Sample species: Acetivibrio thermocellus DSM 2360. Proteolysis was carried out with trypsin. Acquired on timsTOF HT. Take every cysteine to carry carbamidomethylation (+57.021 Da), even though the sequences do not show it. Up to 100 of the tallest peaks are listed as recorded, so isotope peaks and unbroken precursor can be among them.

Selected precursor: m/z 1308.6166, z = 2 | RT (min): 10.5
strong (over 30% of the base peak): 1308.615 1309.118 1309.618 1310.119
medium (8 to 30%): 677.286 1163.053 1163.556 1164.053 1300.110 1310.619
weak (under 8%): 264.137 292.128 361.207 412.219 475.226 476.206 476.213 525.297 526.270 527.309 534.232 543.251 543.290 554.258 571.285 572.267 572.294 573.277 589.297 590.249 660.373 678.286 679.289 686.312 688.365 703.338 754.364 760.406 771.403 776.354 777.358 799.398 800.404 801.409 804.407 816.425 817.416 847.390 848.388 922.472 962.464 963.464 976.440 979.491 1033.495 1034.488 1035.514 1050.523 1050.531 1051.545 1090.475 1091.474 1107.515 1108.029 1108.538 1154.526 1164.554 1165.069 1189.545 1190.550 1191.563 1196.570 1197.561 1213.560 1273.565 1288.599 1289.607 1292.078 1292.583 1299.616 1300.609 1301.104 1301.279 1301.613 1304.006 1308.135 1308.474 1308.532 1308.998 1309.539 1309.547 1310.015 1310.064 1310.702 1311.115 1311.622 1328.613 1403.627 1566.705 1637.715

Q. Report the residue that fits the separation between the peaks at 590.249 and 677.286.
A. gap=87.037; residue=serine (S); residue mass=87.032

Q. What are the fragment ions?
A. 264.14: a2; 292.13: b2; 412.22: int. PSLN; 475.23: y4; 476.21: b4; 571.29: b5-H2O; 572.27: b5-NH3; 589.30: b5; 590.25: y5; 677.29: y6; 678.29: y6 isotope; 679.29: y6 2nd isotope; 686.31: b6-NH3; 688.37: int. PSLNLY; 703.34: b6; 776.35: y7; 777.36: y7 isotope; 799.40: b7-NH3; 800.40: b7-NH3 isotope; 816.43: b7; 847.39: y8; 848.39: y8 isotope; 962.46: b8-NH3; 963.46: b8-NH3 isotope; 976.44: y9; 979.49: b8; 1033.50: b9-NH3; 1050.52: b9; 1090.48: y10; 1091.47: y10 isotope; 1154.53: y21-NH3++; 1163.05: y21++; 1163.56: y21++ isotope; 1164.05: y21++ 2nd isotope; 1164.55: y21++ 3rd isotope; 1189.55: y11; 1190.55: y11 isotope; 1191.56: y11 2nd isotope; 1196.57: b10-NH3; 1288.60: y12; 1289.61: y12 isotope; 1299.62: p-H2O++; 1300.11: p-H2O++ isotope; 1300.61: p-H2O++ 2nd isotope; 1301.10: p-H2O++ 3rd isotope; 1308.62: p++; 1309.12: p++ isotope; 1309.62: p++ 2nd isotope; 1310.12: p++ 3rd isotope; 1328.61: b11; 1403.63: y13; 1566.71: y14; 1637.72: y15

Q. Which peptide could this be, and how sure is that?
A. {"QYPSLNLYAYDVVNEAVSDDANR": "99%"}